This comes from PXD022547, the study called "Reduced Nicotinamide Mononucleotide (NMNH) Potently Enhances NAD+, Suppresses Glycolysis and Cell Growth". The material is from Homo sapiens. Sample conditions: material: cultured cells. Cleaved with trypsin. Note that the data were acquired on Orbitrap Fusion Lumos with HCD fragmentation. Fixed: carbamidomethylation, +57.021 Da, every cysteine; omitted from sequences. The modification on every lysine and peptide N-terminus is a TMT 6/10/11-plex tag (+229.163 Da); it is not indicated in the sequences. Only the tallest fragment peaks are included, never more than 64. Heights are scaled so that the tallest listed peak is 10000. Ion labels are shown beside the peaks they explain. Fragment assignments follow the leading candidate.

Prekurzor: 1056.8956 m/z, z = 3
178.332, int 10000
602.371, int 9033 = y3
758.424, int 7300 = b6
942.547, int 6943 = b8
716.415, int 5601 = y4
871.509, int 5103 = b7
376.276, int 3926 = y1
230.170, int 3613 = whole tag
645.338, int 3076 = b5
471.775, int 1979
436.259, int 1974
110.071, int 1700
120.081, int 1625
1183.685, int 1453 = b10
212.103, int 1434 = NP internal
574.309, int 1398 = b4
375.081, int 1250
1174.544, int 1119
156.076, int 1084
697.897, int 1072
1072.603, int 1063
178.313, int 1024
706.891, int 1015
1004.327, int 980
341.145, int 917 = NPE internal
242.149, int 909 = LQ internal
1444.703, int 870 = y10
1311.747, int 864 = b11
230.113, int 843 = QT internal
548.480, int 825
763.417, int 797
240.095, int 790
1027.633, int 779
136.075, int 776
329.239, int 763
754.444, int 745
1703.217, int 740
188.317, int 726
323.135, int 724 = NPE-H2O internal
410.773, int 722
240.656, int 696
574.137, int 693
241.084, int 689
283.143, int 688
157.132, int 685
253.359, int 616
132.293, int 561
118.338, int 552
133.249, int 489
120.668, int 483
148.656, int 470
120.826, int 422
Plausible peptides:
1) EAGSALLALQQTALQEDQENINPEK | 0.99
Elemental formula: C130[13C]8H228N34[15N]2O48
Calculated monoisotopic mass: 3167.6716 Da
Precursor error: -2.1 ppm
Bond coverage: 11 of 24
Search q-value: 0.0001
Protein: Cyclin-A2 (CCNA2, P20248)
Location: 13-37
Stretches of unproven order: E1-S4, L9-Q10, T12-Q15, E16-I21, P23-E24